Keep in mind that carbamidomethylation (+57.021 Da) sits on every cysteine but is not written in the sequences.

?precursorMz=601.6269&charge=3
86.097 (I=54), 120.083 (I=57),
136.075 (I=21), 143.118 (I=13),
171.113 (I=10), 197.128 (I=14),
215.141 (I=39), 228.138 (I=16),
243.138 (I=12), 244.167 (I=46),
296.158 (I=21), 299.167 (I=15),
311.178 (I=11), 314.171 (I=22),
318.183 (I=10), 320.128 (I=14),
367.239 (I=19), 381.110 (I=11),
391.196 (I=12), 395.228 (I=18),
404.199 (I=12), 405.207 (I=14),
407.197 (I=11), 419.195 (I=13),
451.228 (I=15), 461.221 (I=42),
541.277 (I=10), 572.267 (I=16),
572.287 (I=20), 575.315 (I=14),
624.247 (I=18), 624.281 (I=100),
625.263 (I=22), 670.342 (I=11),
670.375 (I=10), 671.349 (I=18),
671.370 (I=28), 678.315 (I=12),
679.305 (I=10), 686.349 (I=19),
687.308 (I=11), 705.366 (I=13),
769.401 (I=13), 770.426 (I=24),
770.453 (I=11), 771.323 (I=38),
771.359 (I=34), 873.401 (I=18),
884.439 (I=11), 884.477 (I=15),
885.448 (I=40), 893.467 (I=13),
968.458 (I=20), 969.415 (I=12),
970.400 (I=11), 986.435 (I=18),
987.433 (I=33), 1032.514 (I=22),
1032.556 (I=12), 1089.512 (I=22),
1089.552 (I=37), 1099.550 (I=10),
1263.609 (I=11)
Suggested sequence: ELAVQYLNTFYGCPK
Probability: 0.99
Modifications: only the fixed ones
Elemental formula: C83H123N19O24S
Theoretical neutral mass: 1801.8709 Da
Precursor error: -6.7 ppm
Matched intensity: 46%
Cleavages seen: 9 of 14
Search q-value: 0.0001
Taxon: Homo sapiens
Neutral mass: 1801.859 Da
Order taken from the database: E1-L2, V4-Y6, N8-T9, P14-K15
Annotated peaks: 624.281 is y5+, 120.083 is Imm-F, 86.097 is Imm-L/I, 244.167 is y2+, 461.221 is y4+, 215.141 is a2+, 771.359 is y6+, 314.171 is b3+, 296.158 is b3-H2O+, 136.075 is Imm-Y, 686.349 is b6-H2O+, 986.435 is y8+, 395.228 is b4-H2O+, 228.138 is internal VQ, 143.118 is internal AV-CO, 404.199 is y3+, 969.415 is y8-NH3+, 1032.556 is b9+, 243.138 is b2+, 687.308 is y11-NH3++, 1099.550 is y9+, 171.113 is internal AV

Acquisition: The sample comes from Homo sapiens. Deep one-shot shotgun proteome profiling of an adult human dermal fibroblast cell line using a two-meter monolithic silica C18 capillary column without prefractionation. Triplicate measurements were merged to build a customised protein database for a project on iPS cells. Enzyme used for proteolysis: trypsin. Acquired on TripleTOF 5600.